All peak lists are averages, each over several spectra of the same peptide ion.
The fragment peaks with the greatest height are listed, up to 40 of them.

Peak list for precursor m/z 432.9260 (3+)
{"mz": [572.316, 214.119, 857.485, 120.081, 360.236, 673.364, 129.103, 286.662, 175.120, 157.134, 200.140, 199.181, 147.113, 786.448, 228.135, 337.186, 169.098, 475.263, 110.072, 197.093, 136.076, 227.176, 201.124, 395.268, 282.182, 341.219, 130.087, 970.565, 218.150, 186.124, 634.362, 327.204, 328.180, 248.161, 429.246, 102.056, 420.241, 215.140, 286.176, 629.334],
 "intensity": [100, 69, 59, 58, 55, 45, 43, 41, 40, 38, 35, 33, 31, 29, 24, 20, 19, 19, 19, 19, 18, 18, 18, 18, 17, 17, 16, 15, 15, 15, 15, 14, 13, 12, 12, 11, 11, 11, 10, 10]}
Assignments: 175.12 = y1, 186.12 = a2, 197.09 = b2-NH3, 199.18 = internal-LI-CO, 200.14 = internal-NL-CO, 214.12 = b2, 215.14 = internal-LT, 227.18 = internal-LI, 228.14 = internal-NL, 286.18 = internal-ALT, 286.66 = y5++, 327.20 = b3, 328.18 = y6-H2O++, 337.19 = y6++, 341.22 = internal-NLI, 360.24 = y3, 420.24 = y8-H2O++, 429.25 = y8++, 475.26 = y4, 572.32 = y5, 673.36 = y6, 786.45 = y7, 857.49 = y8, 970.57 = y9
Peptide call: VNLIALTPDGKR 0.99
PTMs: none; Elemental formula: C57H101N17O17; Source protein: Protein YdeP (ydeP, P77561); Residues: 692-703; Species: Escherichia coli

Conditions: The sample was obtained from Escherichia coli. Fragmentation: HCD.